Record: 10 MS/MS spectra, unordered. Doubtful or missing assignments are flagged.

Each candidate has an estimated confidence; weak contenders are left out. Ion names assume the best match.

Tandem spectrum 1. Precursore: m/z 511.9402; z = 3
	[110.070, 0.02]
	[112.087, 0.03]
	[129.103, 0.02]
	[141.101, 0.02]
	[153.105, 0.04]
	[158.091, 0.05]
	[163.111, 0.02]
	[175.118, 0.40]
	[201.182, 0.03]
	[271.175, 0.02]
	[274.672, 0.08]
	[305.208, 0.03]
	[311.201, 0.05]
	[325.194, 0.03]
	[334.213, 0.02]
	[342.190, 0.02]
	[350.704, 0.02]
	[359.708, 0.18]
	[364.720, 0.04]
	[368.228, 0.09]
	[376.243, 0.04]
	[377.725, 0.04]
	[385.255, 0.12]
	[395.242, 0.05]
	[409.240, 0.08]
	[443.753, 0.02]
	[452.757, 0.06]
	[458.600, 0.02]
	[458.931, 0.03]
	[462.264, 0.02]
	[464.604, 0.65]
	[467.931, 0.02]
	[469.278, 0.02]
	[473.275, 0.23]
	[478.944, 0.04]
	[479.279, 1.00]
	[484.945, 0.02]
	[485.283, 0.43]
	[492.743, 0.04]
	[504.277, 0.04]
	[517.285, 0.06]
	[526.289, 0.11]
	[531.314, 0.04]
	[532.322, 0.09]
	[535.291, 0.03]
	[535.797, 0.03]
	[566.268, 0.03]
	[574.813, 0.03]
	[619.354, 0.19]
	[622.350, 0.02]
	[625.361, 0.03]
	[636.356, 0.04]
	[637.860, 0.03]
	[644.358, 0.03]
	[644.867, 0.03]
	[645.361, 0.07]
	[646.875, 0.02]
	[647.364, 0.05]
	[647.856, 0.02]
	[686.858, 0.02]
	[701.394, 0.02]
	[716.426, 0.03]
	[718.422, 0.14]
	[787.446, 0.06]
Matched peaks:
y(1) +R: 175.118
y(3) +PL: 385.255
y(4) +F: 532.322
y(5) +S: 619.354
y(6) +V: 718.422
b(2)++ +[iTRAQ8plex]-SR: 274.672
b(3)++ +T: 325.194
y(1)-NH3: 158.091
y(2)-NH3: 271.175
y(3)-NH3: 368.228
y(6)-NH3: 701.394
y(6)-H2O++: 350.704
y(7)-H3PO4: 787.446
b(2)-NH3: 531.314
b(5)-H3PO4++: 409.240
b(6)-H3PO4++: 452.757
b(6)-H2O++: 492.743
b(7)-H3PO4++: 526.289
b(8)-H3PO4++: 574.813
precursor-H3PO4+++: 479.279
imm. R-NH3: 112.087
intact tag: 305.208
Top hit: [iTRAQ8plex]-SRTS[Phospho]VSFPLR
Probability: 0.95
Calculated mass: 1532.8019 Da
Intensity explained: 50%
Neutral mass: 1532.799 Da
Order not shown by the fragments: S1-R2, P8-L9

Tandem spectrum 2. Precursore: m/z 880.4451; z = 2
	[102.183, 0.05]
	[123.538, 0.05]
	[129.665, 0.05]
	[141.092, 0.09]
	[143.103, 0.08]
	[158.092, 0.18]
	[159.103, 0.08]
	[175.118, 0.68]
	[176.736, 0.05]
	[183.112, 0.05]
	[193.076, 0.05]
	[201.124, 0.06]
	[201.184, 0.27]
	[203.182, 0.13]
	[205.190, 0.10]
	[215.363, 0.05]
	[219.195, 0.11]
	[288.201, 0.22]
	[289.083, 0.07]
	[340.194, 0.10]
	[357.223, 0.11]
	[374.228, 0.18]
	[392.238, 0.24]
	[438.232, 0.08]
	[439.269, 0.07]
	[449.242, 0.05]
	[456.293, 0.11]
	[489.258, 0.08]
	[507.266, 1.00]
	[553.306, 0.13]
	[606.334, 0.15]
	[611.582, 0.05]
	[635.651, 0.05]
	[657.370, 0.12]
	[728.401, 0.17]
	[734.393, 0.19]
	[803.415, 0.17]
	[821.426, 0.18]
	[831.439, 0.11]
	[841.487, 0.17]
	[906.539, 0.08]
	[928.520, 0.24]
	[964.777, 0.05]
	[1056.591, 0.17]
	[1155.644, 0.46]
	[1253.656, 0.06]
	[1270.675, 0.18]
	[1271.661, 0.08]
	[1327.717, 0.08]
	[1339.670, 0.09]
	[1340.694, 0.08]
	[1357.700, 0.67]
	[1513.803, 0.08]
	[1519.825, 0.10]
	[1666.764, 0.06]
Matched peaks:
y(1) +R: 175.118
y(2) +L: 288.201
b(1) +[iTRAQ8plex]-S: 392.238
b(2) +D: 507.266
b(3) +V: 606.334
b(4) +Q: 734.393
b(5) +S: 821.426
y(1)-NH3: 158.092
y(3)-H3PO4: 357.223
y(4)-H3PO4: 456.293
y(6)-H3PO4: 657.370
y(7)-H3PO4: 728.401
y(8)-H3PO4: 841.487
y(9)-H3PO4: 928.520
y(10)-H3PO4: 1056.591
y(11)-H3PO4: 1155.644
y(12)-H3PO4: 1270.675
b(2)-H2O: 489.258
b(5)-H2O: 803.415
int. SL-H2O: 183.112
int. SL: 201.124
y(12)-H3PO4 13C: 1271.661
Top hit: [iTRAQ8plex]-SDVQSLASNVS[Phospho]LR
Probability: 0.98
Calculated mass: 1758.8820 Da
Intensity explained: 59%
Neutral mass: 1758.876 Da
Order not shown by the fragments: L6-S11

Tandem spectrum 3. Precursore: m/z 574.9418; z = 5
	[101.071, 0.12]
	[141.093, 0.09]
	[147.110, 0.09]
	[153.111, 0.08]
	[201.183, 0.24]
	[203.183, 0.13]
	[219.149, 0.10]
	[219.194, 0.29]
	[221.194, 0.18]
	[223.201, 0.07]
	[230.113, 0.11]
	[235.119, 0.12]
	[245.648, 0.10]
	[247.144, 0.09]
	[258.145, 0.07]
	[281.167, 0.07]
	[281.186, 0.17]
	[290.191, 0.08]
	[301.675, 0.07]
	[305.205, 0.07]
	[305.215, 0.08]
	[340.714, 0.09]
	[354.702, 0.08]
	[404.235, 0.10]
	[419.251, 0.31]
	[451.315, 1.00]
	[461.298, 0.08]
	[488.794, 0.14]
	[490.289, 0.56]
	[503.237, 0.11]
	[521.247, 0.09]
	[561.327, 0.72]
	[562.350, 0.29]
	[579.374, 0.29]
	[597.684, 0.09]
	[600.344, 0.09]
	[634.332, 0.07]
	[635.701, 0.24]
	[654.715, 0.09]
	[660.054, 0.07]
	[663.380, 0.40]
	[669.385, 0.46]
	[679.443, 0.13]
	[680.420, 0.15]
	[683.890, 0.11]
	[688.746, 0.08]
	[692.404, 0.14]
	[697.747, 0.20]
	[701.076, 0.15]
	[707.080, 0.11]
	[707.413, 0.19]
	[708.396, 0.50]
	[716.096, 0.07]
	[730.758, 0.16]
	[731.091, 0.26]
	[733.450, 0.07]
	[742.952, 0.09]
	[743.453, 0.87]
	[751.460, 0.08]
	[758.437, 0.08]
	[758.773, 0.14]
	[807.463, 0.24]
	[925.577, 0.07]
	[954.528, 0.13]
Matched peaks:
y(1) +K[iTRAQ8plex]: 451.315
y(2) +Q: 579.374
y(2)++: 290.191
y(3) +T: 680.420
y(3)++: 340.714
y(4) +A: 751.460
b(1) +[iTRAQ8plex]-N: 419.251
b(2) +A: 490.289
b(3) +A: 561.327
b(4) +F: 708.396
b(5) +V: 807.463
b(6) +F: 954.528
b(8)++ +VK[iTRAQ8plex]: 743.453
b(11)+++ +PHA: 597.684
b(12)+++ +N: 635.701
b(13)+++ +T: 669.385
b(14)+++ +L: 707.080
b(15)+++ +A: 730.758
y(2)-NH3: 562.350
y(4)-H2O: 733.450
y(10)-H2O++: 683.890
int. FV-CO: 219.149
int. TQ: 230.113
int. PH: 235.119
int. FV: 247.144
int. PHANT: 521.247
int. PHANTL: 634.332
int. FVK[iTRAQ8plex]: 679.443
imm. Q: 101.071
intact tag: 305.215
b(14)+++ 13C: 707.413
b(15)+++ 13C: 731.091
Top hit: [iTRAQ8plex]-NAAFVFVK[iTRAQ8plex]PHANTLATQK[iTRAQ8plex] isolated at M+1
Probability: 0.95
Competing matches: [iTRAQ8plex]-NAAFVFVK[iTRAQ8plex]PHAN[Deamidated]TLATQK[iTRAQ8plex] (prob. 0.05)
The extra dalton could be deamidation or an isotope peak.
Calculated mass: 2868.6742 Da
Intensity explained: 67%
Neutral mass: 2869.673 Da (M+1 peak)
Order not shown by the fragments: V7-K8, P9-A11

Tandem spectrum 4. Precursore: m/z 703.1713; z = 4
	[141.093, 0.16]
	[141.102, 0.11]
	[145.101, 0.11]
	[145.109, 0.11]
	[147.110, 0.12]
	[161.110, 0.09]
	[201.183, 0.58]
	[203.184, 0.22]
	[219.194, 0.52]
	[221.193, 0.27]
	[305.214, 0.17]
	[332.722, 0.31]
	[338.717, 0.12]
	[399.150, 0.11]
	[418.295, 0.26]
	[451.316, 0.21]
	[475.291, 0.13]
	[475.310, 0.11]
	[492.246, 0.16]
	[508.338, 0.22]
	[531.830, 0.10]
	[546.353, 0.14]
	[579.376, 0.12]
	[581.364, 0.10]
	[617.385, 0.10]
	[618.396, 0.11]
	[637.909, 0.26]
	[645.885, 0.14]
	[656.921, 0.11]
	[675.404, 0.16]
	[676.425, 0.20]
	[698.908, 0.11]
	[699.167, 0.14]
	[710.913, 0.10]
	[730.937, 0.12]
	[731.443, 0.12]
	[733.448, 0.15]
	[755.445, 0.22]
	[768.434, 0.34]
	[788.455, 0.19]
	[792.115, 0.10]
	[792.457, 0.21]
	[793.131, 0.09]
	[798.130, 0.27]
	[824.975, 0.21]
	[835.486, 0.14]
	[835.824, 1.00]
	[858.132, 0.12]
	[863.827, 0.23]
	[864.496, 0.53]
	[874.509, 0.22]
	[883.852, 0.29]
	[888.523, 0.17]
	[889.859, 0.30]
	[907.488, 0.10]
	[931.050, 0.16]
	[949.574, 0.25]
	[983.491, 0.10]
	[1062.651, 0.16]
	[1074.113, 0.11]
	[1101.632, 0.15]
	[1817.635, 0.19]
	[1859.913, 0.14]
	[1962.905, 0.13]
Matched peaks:
y(3)++ +K[iTRAQ8plex]GR: 332.722
y(6) +IGD: 949.574
y(6)++: 475.291
y(7) +L: 1062.651
y(7)++: 531.830
y(8)++ +V: 581.364
y(9)++ +I: 637.909
y(11)++ +AD: 730.937
y(12)++ +D: 788.455
y(16)+++: 755.445
y(17)+++ +Q: 798.130
b(1) +[iTRAQ8plex]-L: 418.295
b(2) +Q: 546.353
b(3) +A: 617.385
b(7)++: 675.404
b(8)++ +A: 710.913
b(9)++ +D: 768.434
b(10)++ +I: 824.975
b(11)++ +V: 874.509
b(12)++ +L: 931.050
precursor-NH3++++: 698.908
intact tag: 305.214
precursor-NH3++++ 13C: 699.167
y(11)++ 13C: 731.443
Top hit: [iTRAQ8plex]-LQAQGK[iTRAQ8plex]DADIVLIGDK[iTRAQ8plex]GR
Probability: 0.99
Calculated mass: 2808.6590 Da
Intensity explained: 35%
Neutral mass: 2808.656 Da
Order not shown by the fragments: Q4-K6, I13-D15, K16-R18

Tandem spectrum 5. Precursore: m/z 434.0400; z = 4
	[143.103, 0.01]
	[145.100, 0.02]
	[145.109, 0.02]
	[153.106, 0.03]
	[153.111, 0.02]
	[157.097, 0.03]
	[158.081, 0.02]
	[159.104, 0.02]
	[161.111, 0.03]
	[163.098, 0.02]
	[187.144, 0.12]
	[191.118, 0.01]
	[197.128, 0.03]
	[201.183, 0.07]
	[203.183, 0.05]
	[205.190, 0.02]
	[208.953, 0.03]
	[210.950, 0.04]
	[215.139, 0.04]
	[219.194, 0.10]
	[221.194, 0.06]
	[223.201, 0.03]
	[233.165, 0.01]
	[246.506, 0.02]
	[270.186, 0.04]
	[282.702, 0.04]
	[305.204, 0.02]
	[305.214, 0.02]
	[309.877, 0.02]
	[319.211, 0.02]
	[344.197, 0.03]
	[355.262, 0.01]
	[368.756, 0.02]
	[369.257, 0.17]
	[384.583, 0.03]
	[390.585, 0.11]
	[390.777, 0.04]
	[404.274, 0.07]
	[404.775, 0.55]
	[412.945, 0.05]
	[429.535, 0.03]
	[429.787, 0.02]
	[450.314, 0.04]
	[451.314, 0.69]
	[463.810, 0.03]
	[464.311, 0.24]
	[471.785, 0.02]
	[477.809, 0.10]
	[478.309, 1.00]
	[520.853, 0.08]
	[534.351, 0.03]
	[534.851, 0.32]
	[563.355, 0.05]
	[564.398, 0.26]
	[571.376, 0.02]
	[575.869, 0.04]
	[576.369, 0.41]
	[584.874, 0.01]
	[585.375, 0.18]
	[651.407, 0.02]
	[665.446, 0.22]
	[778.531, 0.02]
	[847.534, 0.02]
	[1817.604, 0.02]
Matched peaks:
y(1) +K[iTRAQ8plex]: 451.314
y(2) +I: 564.398
y(2)++: 282.702
y(3) +T: 665.446
y(4) +I: 778.531
b(1)++ +[iTRAQ8plex]-K[iTRAQ8plex]: 369.257
b(2)++ +A: 404.775
b(3)++ +F: 478.309
b(4)++ +I: 534.851
b(5)++ +T: 585.375
b(5)-H2O++: 576.369
precursor-H2O++++: 429.535
int. IT-CO: 187.144
int. IT-H2O: 197.128
int. IT: 215.139
intact tag: 305.214
precursor-H2O++++ 13C: 429.787
Top hit: [iTRAQ8plex]-K[iTRAQ8plex]AFITIK[iTRAQ8plex]
Probability: 0.99
Calculated mass: 1732.1379 Da
Intensity explained: 69%
Neutral mass: 1732.131 Da
Order not shown by the fragments: none

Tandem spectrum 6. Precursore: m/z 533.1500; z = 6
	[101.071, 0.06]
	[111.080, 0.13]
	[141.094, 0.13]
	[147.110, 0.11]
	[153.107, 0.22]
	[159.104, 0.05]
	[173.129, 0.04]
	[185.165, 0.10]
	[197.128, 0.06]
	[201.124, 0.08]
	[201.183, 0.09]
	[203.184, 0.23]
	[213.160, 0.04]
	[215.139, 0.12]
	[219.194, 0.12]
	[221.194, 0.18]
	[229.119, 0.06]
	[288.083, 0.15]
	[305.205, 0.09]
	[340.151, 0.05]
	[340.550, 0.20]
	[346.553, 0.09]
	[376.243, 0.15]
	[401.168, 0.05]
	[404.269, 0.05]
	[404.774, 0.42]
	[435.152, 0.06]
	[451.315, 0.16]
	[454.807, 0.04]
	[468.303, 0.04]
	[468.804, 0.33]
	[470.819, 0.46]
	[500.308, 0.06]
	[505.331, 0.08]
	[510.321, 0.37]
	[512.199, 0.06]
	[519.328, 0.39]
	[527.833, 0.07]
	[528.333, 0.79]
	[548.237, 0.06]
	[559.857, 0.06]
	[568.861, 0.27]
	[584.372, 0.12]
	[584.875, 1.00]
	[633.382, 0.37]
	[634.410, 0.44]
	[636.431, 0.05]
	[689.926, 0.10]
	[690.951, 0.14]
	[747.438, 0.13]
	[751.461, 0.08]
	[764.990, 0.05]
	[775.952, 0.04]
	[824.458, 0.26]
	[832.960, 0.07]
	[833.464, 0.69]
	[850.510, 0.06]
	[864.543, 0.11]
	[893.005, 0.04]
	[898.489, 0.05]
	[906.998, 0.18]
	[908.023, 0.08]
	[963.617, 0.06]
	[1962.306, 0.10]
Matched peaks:
y(1) +K[iTRAQ8plex]: 451.315
y(3)++ +GK[iTRAQ8plex]: 470.819
y(4)++ +D: 528.333
y(5)++ +L: 584.875
y(6)++ +V: 634.410
y(7)++ +L: 690.951
y(10)++ +GDF: 850.510
y(11)++ +D: 908.023
b(1) +[iTRAQ8plex]-A: 376.243
b(2)++ +K[iTRAQ8plex]: 404.774
b(3)++ +Q: 468.804
b(4)++ +T: 519.328
b(5)++ +V: 568.861
b(6)++ +E: 633.382
b(7)++ +I: 689.926
b(8)++ +D: 747.438
b(9)++ +G: 775.952
b(10)++ +D: 833.464
b(11)++ +F: 906.998
b(4)-H2O++: 510.321
b(5)-H2O++: 559.857
b(10)-H2O++: 824.458
b(11)-NH3++: 898.489
int. TV-CO: 173.129
int. LV-CO: 185.165
int. TV: 201.124
int. LV: 213.160
int. VE: 229.119
int. DGD: 288.083
int. IDGD: 401.168
int. DGDF: 435.152
imm. Q: 101.071
intact tag: 305.205
Top hit: [iTRAQ8plex]-AK[iTRAQ8plex]QTVEIDGDFLVLDGK[iTRAQ8plex]K[iTRAQ8plex] isolated at M+1
Probability: 0.99
Calculated mass: 3191.8840 Da
Intensity explained: 72%
Neutral mass: 3192.856 Da (M+1 peak)
Order not shown by the fragments: G16-K17

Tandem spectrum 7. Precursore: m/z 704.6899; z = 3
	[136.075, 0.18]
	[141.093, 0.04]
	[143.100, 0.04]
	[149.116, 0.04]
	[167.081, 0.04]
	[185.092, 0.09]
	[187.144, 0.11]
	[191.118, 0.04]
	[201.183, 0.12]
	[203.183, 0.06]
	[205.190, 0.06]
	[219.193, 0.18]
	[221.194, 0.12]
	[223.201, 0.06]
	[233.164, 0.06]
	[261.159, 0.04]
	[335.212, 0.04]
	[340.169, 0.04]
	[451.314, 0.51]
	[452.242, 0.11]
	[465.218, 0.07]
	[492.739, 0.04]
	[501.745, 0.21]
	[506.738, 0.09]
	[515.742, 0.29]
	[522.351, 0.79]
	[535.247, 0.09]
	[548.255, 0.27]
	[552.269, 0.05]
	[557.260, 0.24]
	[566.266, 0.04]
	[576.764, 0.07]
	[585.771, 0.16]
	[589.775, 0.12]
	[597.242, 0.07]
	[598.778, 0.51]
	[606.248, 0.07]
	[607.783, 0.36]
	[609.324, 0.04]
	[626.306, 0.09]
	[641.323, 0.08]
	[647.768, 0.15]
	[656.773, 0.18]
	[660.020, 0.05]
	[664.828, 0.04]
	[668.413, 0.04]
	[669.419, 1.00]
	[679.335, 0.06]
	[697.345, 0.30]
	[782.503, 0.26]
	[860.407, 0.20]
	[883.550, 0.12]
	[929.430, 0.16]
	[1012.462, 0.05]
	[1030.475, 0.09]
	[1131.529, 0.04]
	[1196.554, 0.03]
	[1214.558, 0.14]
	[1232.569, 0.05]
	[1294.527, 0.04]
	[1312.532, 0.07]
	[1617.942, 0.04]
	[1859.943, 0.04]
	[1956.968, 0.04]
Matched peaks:
y(1) +K[iTRAQ8plex]: 451.314
y(2) +A: 522.351
y(3) +F: 669.419
y(3)++: 335.212
y(4) +L: 782.503
y(5) +T: 883.550
b(1) +[iTRAQ8plex]-M[Oxidation]: 452.242
b(3) +SS: 626.306
b(4) +A: 697.345
b(5) +Y: 860.407
b(4)-H2O: 679.335
b(6)-H3PO4: 929.430
b(7)-H3PO4: 1030.475
b(8)-H3PO4: 1131.529
b(9)-H3PO4: 1232.569
b(9)-H2O: 1312.532
int. LF-CO: 233.164
int. LF: 261.159
imm. Y: 136.075
Top hit: [iTRAQ8plex]-M[Oxidation]SSAYS[Phospho]TTTLFAK[iTRAQ8plex]
Probability: 0.95
Calculated mass: 2111.0471 Da
Intensity explained: 47%
Neutral mass: 2111.048 Da
Order not shown by the fragments: S6-T8

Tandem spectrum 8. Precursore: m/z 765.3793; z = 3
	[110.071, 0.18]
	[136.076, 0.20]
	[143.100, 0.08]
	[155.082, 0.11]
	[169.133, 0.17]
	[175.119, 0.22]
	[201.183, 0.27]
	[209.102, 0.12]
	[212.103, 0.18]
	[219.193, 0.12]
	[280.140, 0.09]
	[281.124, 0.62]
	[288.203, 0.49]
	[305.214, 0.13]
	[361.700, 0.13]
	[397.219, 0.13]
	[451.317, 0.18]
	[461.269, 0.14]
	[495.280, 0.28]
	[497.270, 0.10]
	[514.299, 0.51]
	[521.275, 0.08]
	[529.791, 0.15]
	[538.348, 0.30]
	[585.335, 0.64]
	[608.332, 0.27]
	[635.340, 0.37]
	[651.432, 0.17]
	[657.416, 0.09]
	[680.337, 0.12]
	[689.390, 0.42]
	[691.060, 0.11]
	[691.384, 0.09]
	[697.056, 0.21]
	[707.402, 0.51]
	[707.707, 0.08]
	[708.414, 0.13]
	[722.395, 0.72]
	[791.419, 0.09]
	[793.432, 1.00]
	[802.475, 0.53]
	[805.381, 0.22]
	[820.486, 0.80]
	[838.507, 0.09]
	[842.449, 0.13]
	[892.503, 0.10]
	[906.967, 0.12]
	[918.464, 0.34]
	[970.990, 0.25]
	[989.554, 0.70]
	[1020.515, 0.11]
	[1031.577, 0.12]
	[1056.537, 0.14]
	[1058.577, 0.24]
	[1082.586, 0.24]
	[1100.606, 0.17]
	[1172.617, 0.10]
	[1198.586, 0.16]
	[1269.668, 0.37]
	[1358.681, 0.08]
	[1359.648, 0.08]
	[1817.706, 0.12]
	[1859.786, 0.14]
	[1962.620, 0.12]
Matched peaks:
y(1) +R: 175.119
y(2) +L: 288.203
y(4) +PE: 514.299
y(5) +A: 585.335
y(6) +H: 722.395
y(6)++: 361.700
y(7) +A: 793.432
y(7)++: 397.219
y(8) +V: 892.503
y(9) +P: 989.554
y(9)++: 495.280
b(4): 805.381
b(5) +L: 918.464
y(4)-NH3: 497.270
y(13)-NH3: 1359.648
b(2)-H3PO4: 461.269
b(3)-H3PO4: 608.332
b(4)-H3PO4: 707.402
b(5)-H3PO4: 820.486
int. AH: 209.102
int. AHA: 280.140
imm. H: 110.071
intact tag: 305.214
b(4)-H3PO4 13C: 708.414
Top hit: [iTRAQ8plex]-SS[Phospho]FVLP[Oxidation]GGC[Carbamidomethyl]PVAHAPELR
Probability: 0.60
Competing matches: [iTRAQ8plex]-S[Phospho]SFVLP[Oxidation]GGC[Carbamidomethyl]PVAHAPELR (prob. 0.40)
Too few site-determining ions to place the modification firmly.
Neutral mass: 2293.116 Da

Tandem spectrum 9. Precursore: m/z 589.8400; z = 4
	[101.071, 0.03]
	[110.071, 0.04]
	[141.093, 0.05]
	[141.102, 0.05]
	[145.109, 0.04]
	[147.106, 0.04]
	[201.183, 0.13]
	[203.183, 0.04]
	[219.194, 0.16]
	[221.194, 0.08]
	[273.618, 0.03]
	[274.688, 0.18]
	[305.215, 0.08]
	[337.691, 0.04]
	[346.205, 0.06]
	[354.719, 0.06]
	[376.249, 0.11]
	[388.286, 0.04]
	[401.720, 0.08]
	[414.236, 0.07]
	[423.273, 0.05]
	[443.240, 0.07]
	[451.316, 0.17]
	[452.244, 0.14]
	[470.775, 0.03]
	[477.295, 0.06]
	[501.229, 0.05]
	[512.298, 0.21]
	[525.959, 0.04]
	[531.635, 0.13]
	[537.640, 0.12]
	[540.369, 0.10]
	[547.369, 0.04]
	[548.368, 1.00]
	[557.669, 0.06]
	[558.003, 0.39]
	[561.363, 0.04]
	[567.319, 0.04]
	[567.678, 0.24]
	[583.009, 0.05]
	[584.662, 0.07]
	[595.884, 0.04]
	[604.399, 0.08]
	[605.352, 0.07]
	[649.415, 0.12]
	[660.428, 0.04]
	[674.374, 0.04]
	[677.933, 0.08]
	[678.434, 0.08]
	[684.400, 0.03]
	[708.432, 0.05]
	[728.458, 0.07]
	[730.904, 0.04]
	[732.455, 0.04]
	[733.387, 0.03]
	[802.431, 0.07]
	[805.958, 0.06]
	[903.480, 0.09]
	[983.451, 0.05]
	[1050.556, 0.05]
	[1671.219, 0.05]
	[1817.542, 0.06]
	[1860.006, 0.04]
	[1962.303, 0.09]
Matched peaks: no ion series assigned
Top hit: no reliable match
Neutral mass: 2355.331 Da

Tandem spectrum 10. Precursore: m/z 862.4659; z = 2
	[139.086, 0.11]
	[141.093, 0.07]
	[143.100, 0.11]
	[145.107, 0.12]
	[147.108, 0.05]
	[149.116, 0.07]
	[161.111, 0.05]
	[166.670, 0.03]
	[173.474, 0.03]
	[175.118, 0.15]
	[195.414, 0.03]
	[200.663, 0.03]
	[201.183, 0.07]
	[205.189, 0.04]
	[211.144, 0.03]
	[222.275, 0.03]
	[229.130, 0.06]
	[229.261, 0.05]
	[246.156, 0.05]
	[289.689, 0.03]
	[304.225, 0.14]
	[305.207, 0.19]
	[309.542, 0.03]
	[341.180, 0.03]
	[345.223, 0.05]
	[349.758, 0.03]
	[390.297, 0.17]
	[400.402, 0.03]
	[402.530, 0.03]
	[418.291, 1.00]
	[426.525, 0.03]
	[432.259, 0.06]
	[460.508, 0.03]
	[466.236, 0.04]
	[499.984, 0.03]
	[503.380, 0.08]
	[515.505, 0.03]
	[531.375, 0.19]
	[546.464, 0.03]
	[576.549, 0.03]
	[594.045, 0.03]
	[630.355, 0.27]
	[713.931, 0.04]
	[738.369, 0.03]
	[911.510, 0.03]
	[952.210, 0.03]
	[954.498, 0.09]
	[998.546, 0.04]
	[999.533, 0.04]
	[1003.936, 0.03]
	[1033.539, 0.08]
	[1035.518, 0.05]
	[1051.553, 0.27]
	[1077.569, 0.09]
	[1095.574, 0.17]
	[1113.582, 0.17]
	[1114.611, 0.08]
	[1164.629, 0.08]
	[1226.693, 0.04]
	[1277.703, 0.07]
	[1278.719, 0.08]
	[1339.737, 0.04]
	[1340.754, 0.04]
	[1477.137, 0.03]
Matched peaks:
y(1) +R: 175.118
y(2) +A: 246.156
y(3) +V: 345.223
y(4) +S: 432.259
y(6) +PT: 630.355
b(1) +[iTRAQ8plex]-L: 418.291
b(2) +L: 531.375
y(2)-NH3: 229.130
y(10)-H3PO4: 998.546
y(11)-H3PO4: 1095.574
a(1): 390.297
a(2): 503.380
int. LP: 211.144
intact tag: 305.207
y(10)-H3PO4 13C: 999.533
Top hit: [iTRAQ8plex]-LLPPTTS[Phospho]PTSVAR
Probability: 0.80
Competing matches: [iTRAQ8plex]-LLPPT[Phospho]TSPTSVAR (prob. 0.10); [iTRAQ8plex]-LLPPTT[Phospho]SPTSVAR (prob. 0.05)
Too few site-determining ions to place the modification firmly.
Neutral mass: 1722.917 Da

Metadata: The biological source of the sample is Phaeodactylum tricornutum. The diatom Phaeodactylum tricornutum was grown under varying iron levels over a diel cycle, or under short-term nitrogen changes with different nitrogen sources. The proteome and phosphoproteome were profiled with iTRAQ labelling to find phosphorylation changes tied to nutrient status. Run on LTQ Orbitrap Velos.